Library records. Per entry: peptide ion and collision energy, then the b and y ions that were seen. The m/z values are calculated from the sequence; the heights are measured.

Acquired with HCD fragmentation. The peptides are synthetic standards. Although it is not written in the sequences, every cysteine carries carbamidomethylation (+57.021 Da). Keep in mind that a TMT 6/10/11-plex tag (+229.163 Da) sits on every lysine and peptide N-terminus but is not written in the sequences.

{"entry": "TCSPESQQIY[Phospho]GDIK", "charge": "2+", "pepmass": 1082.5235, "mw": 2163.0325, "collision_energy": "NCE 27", "peaks": {"489.360": [100, "y2"],"376.276": [53, "y1"],"1675.687": [49, "b12"],"578.281": [40, "b3"],"1019.467": [30, "b7"],"804.376": [27, "b5"],"491.249": [18, "b2"],"1586.766": [18, "y11"],"661.408": [17, "y4"],"904.438": [17, "y5"],"1360.671": [17, "y9"],"331.218": [15, "b1"],"1017.522": [15, "y6"],"1260.609": [15, "b9"],"1147.525": [14, "b8"],"1788.771": [13, "b13"],"891.408": [11, "b6"]}}

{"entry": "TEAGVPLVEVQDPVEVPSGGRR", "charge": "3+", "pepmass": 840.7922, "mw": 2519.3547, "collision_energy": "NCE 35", "peaks": {"527.294": [100, "y10²⁺"],"687.387": [41, "b5"],"897.524": [22, "b7"],"1053.580": [17, "y10"],"1467.789": [15, "b12"],"588.319": [14, "b4"],"629.348": [13, "y6"],"1125.635": [12, "b9"],"364.712": [11, "y7²⁺"],"175.119": [9, "y1"],"996.593": [9, "b8"],"315.178": [6, "y6²⁺"],"698.371": [6, "y13²⁺"],"460.260": [4, "b2"],"728.416": [4, "y7"],"1224.704": [4, "b10"],"331.220": [3, "y2"],"531.298": [3, "b3"],"857.459": [3, "y8"],"917.495": [3, "y17²⁺"],"1173.629": [3, "b21²⁺"],"429.233": [2, "y8²⁺"],"532.295": [2, "y5"],"784.440": [2, "b6"],"956.527": [2, "y9"],"995.539": [2, "y19²⁺"],"1031.058": [2, "y20²⁺"],"1095.578": [2, "y21²⁺"],"1168.607": [2, "y11"],"1296.666": [2, "y12"],"1352.762": [2, "b11"],"1524.776": [2, "y14"],"478.767": [1, "y9²⁺"],"584.807": [1, "y11²⁺"],"1395.734": [1, "y13"]}}

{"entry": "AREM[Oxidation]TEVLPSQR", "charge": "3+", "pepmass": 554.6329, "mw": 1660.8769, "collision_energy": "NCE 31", "peaks": {"487.262": [100, "y4"],"588.318": [86, "b8²⁺"],"175.119": [71, "y1"],"531.776": [43, "b7²⁺"],"600.346": [43, "y5"],"699.415": [43, "y6"],"482.242": [29, "b6²⁺"],"744.390": [29, "b11²⁺"],"828.457": [29, "y7"],"244.135": [14, "y4²⁺"],"680.361": [14, "b10²⁺"]}}

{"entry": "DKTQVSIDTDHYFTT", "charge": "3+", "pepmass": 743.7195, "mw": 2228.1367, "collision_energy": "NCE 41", "peaks": {"781.427": [100, "b10²⁺"],"673.390": [60, "b8²⁺"],"559.335": [50, "b6²⁺"],"466.284": [39, "b4²⁺"],"515.818": [31, "b5²⁺"],"615.877": [14, "b7²⁺"],"345.197": [11, "b1"],"723.914": [10, "b9²⁺"],"402.255": [6, "b3²⁺"],"931.561": [5, "b4"],"351.731": [3, "b2²⁺"],"1030.630": [3, "b5"],"1117.662": [3, "b6"],"120.066": [2, "y1"],"221.113": [2, "y2"],"803.503": [2, "b3"],"849.957": [2, "b11²⁺"],"1561.847": [2, "b10"],"1345.773": [1, "b8"]}}

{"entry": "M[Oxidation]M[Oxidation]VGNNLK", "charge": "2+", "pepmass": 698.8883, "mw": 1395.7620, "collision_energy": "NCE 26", "peaks": {"376.276": [100, "y1"],"377.206": [67, "b1"],"623.309": [67, "b3"],"774.467": [67, "y5"],"1021.501": [33, "b7"]}}

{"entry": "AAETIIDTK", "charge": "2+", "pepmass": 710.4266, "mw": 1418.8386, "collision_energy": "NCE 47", "peaks": {"501.287": [100, "b3"],"301.207": [92, "b1"],"602.335": [77, "b4"],"372.244": [58, "b2"],"477.323": [55, "y2"],"376.276": [26, "y1"],"715.419": [15, "b5"],"592.350": [14, "y3"],"705.434": [7, "y4"],"943.530": [6, "b7"],"828.503": [3, "b6"],"818.518": [2, "y5"],"919.566": [1, "y6"]}}

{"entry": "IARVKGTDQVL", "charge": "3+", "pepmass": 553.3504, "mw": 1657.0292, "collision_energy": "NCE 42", "peaks": {"650.411": [100, "b8²⁺"],"714.440": [33, "b9²⁺"],"132.102": [29, "y1"],"343.254": [19, "b1"],"231.170": [14, "y2"],"285.700": [14, "b3²⁺"],"414.291": [14, "b2"],"570.393": [10, "b3"],"622.880": [5, "y9²⁺"]}}

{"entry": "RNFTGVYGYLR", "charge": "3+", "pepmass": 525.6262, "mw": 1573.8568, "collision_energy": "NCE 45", "peaks": {"175.119": [100, "y1"],"508.288": [38, "y4"],"671.351": [36, "y5"],"403.230": [23, "b5²⁺"],"452.764": [20, "b6²⁺"],"193.639": [17, "b1²⁺"],"534.295": [15, "b7²⁺"],"827.441": [14, "y7"],"250.661": [13, "b2²⁺"],"562.806": [12, "b8²⁺"],"805.452": [11, "b5"],"770.420": [10, "y6"],"288.203": [8, "y2"],"451.266": [7, "y3"],"904.520": [7, "b6"],"374.719": [6, "b4²⁺"],"386.271": [6, "b1"],"1124.605": [5, "b8"],"500.314": [4, "b2"],"928.489": [4, "y8"]}}

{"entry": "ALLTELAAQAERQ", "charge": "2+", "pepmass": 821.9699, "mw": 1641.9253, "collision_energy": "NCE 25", "peaks": {"748.935": [100, "b12²⁺"],"527.375": [57, "b3"],"414.291": [45, "b2"],"757.466": [40, "b5"],"1116.564": [36, "y10"],"301.207": [34, "b1"],"886.474": [34, "y8"],"1229.648": [33, "y11"],"870.550": [30, "b6"],"303.178": [29, "y2"],"773.390": [28, "y7"],"941.587": [28, "b7"],"1342.733": [25, "y12"],"702.353": [24, "y6"],"628.423": [22, "b4"],"1015.517": [19, "y9"],"1340.762": [19, "b11"],"503.257": [16, "y4"],"1012.624": [15, "b8"],"1140.683": [15, "b9"],"631.316": [13, "y5"],"147.076": [7, "y1"],"1211.720": [7, "b10"]}}

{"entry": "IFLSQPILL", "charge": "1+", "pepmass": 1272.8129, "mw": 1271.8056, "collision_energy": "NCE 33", "peaks": {"818.497": [100, "b5"],"690.439": [72, "b4"],"603.407": [69, "b3"],"490.323": [62, "b2"],"343.254": [49, "b1"],"1028.634": [23, "b7"],"455.323": [12, "y4"],"915.550": [11, "b6"],"1141.718": [10, "b8"],"245.186": [6, "y2"]}}

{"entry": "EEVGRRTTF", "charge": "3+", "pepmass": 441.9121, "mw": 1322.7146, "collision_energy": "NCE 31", "peaks": {"488.255": [100, "b2"],"359.213": [68, "b1"],"418.741": [53, "y7²⁺"],"166.086": [22, "y1"],"483.262": [12, "y8²⁺"],"524.283": [6, "y4"],"587.324": [6, "b3"],"267.134": [3, "y2"],"369.206": [3, "y6²⁺"],"400.727": [3, "b5²⁺"],"644.345": [3, "b4"],"478.777": [2, "b6²⁺"]}}